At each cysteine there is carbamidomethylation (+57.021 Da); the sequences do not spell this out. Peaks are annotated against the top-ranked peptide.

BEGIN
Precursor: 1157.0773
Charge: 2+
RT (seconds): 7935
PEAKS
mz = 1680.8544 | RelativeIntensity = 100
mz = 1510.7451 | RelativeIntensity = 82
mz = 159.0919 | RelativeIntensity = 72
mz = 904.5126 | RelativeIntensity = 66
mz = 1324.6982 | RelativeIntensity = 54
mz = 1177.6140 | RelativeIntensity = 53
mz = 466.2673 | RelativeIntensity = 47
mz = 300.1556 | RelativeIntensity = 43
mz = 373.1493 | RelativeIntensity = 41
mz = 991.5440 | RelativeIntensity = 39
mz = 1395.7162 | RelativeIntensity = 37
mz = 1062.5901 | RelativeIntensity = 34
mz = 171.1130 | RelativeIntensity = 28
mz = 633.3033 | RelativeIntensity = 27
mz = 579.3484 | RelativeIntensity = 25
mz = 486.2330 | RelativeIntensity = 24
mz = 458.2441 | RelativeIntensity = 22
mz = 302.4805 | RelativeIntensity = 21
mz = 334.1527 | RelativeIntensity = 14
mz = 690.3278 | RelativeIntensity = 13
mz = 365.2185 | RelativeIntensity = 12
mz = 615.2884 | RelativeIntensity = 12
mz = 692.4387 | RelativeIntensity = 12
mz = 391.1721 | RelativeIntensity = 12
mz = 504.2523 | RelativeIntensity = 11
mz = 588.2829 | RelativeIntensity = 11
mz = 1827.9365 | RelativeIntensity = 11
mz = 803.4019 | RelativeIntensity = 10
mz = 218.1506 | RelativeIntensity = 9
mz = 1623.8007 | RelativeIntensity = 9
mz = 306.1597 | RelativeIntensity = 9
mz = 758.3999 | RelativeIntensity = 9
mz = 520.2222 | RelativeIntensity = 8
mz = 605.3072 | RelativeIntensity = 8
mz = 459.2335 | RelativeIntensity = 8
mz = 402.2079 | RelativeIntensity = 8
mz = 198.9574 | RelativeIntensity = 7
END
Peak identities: 218.1506 is y(2) | 365.2185 is y(3) | 466.2673 is y(4) | 579.3484 is y(5) | 692.4387 is y(6) | 904.5126 is y(8) | 991.5440 is y(9) | 1062.5901 is y(10) | 1177.6140 is y(11) | 1324.6982 is y(12) | 1395.7162 is y(13) | 1510.7451 is y(14) | 1623.8007 is y(15) | 1680.8544 is y(16) | 1827.9365 is y(17) | 171.1130 is b(2) | 300.1556 is b(3) | 486.2330 is b(4) | 633.3033 is b(5) | 690.3278 is b(6) | 803.4019 is b(7) | 615.2884 is b(5)-H2O | 605.3072 is a(5) | 306.1597 is WF-CO internal | 334.1527 is WF internal | 373.1493 is GEW internal | 520.2222 is GEWF internal | 159.0919 is immonium W
Sequences that fit:
1. LGEWFGIDAFDASPDLITFAK, very high
Formula: C110H157N23O32
Monoisotopic mass: 2312.1365 Da
Mass error: +1.5 ppm
Backbone bonds with an ion: 17 of 20
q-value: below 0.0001
Observed mass: 2312.140 Da

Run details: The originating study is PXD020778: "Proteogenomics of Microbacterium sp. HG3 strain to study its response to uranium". Sampled organism(s): Microbacterium sp. Recorded for this sample: strain: HG3. The peptides result from digestion with trypsin. The mass spectrometer used for acquisition was Q Exactive HF.